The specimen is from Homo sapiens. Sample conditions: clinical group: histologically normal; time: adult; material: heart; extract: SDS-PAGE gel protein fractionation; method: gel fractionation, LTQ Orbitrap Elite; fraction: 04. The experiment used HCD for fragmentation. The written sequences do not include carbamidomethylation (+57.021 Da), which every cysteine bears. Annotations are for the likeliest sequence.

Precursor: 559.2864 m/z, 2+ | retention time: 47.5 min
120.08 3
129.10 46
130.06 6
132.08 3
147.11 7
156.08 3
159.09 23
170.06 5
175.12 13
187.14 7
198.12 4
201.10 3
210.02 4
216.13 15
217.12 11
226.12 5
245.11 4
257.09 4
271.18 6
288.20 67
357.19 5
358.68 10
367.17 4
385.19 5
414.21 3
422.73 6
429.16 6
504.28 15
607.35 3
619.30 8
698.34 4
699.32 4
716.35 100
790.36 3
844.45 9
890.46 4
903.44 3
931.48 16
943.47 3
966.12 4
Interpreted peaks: [(175.12, "y1 +R"), (288.20, "y2 +L"), (504.28, "y4 +TD"), (619.30, "y5 +D"), (716.35, "y6 +P"), (358.68, "y6²⁺"), (844.45, "y7 +K"), (422.73, "y7²⁺"), (931.48, "y8 +S"), (271.18, "y2-NH3"), (698.34, "y6-H2O"), (699.32, "y6-NH3"), (414.21, "y7-NH3²⁺"), (385.19, "b3-NH3"), (198.12, "SK-H2O internal"), (216.13, "SK internal"), (429.16, "PDTD internal"), (159.09, "immonium W")]
Assignment: WSKPDTDLR (high, 99%)
PTMs: none
Elemental formula: C49H76N14O16
Mass error: +1.7 ppm
Intensity explained: 69%
Protein match: Titin (TTN, Q8WZ42)
Species: Homo sapiens
Order not shown by the fragments: T6-D7